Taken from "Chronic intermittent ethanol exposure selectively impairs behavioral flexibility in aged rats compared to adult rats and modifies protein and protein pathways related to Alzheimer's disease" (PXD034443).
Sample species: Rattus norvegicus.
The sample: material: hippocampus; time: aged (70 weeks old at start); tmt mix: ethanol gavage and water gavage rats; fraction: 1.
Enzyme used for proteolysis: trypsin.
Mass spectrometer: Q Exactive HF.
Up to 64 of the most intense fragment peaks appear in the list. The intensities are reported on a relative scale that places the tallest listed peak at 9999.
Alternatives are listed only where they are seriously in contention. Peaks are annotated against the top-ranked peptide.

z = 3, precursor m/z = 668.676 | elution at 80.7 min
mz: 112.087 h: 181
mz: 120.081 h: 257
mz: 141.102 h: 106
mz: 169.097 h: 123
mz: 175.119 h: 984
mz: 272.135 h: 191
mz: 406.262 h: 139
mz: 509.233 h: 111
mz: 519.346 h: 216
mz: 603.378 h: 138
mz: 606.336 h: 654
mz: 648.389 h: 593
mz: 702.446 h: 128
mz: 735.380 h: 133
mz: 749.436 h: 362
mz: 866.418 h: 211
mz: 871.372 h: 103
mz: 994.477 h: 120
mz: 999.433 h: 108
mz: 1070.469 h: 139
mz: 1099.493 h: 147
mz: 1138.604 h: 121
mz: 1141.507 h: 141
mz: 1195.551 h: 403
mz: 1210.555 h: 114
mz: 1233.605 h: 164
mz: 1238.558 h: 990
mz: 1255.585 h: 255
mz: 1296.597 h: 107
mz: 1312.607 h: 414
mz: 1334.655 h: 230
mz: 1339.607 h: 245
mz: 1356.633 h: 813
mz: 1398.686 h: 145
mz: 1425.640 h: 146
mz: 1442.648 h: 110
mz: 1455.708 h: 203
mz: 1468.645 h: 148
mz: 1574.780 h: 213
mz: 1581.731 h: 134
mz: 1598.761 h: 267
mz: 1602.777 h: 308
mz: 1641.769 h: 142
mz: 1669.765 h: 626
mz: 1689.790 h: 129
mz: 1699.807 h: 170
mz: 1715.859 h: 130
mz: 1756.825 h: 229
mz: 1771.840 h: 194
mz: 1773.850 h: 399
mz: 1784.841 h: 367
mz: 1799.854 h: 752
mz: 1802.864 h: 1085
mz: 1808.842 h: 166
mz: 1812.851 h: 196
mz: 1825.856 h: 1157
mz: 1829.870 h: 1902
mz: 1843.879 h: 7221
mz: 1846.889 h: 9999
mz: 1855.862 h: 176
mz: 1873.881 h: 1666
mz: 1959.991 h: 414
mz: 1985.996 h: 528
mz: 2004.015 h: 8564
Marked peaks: none
Peptide: unidentified